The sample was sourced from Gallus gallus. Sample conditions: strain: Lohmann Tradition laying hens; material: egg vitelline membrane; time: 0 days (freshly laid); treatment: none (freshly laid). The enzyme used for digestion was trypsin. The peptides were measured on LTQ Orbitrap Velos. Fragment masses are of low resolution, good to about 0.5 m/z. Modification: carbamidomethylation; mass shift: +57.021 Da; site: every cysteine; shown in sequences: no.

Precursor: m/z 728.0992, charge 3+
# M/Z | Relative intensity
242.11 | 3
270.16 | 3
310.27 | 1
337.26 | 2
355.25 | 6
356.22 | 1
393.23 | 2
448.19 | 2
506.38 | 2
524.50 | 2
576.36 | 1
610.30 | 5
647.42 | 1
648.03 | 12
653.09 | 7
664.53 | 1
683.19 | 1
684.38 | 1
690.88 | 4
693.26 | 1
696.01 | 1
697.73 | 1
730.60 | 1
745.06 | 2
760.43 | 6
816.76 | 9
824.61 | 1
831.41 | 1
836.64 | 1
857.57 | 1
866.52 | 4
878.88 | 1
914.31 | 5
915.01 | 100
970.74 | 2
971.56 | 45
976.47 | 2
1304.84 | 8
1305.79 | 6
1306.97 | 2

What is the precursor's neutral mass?
2181.276 Da, found by subtracting 1.00728 from the m/z and multiplying the difference by 3.

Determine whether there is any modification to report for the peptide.
No, there is none to report.

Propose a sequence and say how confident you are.
IKLPVITIPEELFLKSEGR (99%)

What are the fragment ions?
b2 = 242.11, b3-H2O = 337.26, b3 = 355.25, b3 isotope = 356.22, y4 = 448.19, y16+++ = 610.30, y17+++ = 648.03, y11++ = 653.09, y14++ = 816.76, y16++ = 915.01, y11 = 1304.84, y11 isotope = 1305.79